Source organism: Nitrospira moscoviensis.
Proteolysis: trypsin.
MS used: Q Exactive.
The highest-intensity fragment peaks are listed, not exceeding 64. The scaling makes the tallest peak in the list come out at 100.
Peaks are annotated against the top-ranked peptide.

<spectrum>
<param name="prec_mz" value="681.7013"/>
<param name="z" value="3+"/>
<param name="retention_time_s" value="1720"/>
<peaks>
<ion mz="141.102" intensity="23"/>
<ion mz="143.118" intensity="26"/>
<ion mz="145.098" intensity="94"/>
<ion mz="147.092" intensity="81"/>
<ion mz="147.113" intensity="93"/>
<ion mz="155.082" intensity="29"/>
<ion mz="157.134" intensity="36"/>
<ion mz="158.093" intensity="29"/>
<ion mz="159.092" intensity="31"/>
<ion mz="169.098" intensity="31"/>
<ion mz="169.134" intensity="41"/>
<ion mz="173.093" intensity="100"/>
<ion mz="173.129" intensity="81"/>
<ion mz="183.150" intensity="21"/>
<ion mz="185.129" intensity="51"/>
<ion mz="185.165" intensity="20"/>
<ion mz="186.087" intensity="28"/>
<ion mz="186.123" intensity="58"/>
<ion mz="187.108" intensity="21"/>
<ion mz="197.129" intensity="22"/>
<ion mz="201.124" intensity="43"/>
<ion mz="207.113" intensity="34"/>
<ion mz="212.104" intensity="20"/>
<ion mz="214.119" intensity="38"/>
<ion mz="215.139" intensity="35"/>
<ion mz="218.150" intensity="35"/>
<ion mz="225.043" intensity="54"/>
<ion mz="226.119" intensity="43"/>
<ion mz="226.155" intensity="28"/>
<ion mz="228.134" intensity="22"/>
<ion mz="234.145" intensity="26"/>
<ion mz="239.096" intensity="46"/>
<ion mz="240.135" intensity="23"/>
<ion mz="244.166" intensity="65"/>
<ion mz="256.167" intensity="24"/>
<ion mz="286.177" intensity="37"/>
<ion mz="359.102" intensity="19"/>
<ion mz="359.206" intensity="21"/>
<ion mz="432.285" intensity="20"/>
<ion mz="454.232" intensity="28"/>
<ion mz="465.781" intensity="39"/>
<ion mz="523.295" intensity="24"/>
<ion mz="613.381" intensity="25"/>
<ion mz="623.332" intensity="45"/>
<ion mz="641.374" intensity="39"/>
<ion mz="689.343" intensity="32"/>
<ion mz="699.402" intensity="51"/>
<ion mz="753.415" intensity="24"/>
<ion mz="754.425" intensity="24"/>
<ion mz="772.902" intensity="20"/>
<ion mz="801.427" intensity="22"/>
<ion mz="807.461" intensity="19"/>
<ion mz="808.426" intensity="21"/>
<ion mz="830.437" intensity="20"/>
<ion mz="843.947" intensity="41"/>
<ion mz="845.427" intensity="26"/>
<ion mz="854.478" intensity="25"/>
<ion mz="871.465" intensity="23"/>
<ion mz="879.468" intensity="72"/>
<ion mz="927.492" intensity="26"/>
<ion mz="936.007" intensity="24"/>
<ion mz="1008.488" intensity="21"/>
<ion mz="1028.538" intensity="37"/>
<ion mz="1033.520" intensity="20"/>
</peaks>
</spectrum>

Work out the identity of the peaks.
145.10 (a2) | 147.11 (y1) | 155.08 (b2-H2O) | 173.09 (b2) | 201.12 (y2-NH3) | 214.12 (int AAA) | 218.15 (y2) | 256.17 (int AIA) | 286.18 (b3) | 432.29 (y4) | 465.78 (y8(2+)) | 523.30 (y9(2+)) | 623.33 (y11(2+)) | 772.90 (y14(2+)) | 808.43 (y15(2+)) | 843.95 (y16(2+)) | 879.47 (y17(2+)) | 927.49 (y18-NH3(2+)) | 936.01 (y18(2+)) | 1028.54 (y9-NH3)

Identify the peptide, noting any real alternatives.
TAIAAALADAEN(deam)RARDLTAK
Confidence: fairly high
Could also be: none